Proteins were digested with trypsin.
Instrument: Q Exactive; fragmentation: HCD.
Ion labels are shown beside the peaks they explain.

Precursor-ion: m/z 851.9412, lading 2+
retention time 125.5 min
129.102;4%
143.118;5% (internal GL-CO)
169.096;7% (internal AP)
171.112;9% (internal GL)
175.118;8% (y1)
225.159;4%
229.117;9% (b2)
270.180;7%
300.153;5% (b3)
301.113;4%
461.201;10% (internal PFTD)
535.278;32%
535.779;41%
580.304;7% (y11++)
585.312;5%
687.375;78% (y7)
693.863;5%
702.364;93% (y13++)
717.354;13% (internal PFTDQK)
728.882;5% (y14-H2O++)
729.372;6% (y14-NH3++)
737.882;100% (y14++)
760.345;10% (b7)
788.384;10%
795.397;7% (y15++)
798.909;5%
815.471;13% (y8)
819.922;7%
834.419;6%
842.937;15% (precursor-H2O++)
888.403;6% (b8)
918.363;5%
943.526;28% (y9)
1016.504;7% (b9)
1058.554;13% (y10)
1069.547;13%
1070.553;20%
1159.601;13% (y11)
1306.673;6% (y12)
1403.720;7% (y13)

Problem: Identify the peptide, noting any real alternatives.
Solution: LDAPFTDQKPGTSGLR
Posterior probability: 99%
Next best: none in contention

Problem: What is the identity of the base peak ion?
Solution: The signal at m/z 737.882 is annotated y14++: the last 14 residues (APFTDQKPGTSGLR), charge 2+.

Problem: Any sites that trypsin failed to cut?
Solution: The peptide contains none.